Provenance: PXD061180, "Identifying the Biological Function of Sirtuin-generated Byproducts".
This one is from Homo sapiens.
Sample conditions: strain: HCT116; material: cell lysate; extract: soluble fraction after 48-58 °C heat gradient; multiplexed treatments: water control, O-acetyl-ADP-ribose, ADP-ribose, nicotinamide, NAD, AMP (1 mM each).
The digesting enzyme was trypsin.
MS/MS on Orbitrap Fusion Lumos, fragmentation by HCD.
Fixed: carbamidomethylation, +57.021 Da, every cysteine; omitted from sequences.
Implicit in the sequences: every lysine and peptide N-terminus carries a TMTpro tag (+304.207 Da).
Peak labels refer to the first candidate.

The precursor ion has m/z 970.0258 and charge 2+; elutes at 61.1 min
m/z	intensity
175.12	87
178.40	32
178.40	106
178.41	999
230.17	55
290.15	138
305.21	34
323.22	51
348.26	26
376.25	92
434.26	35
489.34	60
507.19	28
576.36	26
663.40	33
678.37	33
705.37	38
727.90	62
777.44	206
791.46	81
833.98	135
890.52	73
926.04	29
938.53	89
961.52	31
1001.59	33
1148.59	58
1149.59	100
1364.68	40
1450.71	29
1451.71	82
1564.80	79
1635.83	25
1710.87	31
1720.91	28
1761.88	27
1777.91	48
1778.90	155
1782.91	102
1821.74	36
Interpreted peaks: y1 at 175.12 | y2 at 290.15 | y10 at 1148.59 | y13 at 1450.71 | b1 at 376.25 | b2 at 489.34 | b3 at 576.36 | b4 at 663.40 | b5 at 791.46 | b7 at 1001.59 | a1 at 348.26 | p-NH3(2+) at 961.52 | whole tag at 305.21
Interpretation: ALSSQPIFTTAIDDR (prob. 99%)
Mods: only the fixed ones; Calculated monoisotopic mass: 1938.0383 Da; Mass error: -0.6 ppm; Bonds covered: 8 of 14; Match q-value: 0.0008; Protein: Eukaryotic translation initiation factor 4 gamma 3 (EIF4G3, O43432); Measured neutral mass: 1938.037 Da; Residues whose order the peaks leave open: P6-I7, F8-D13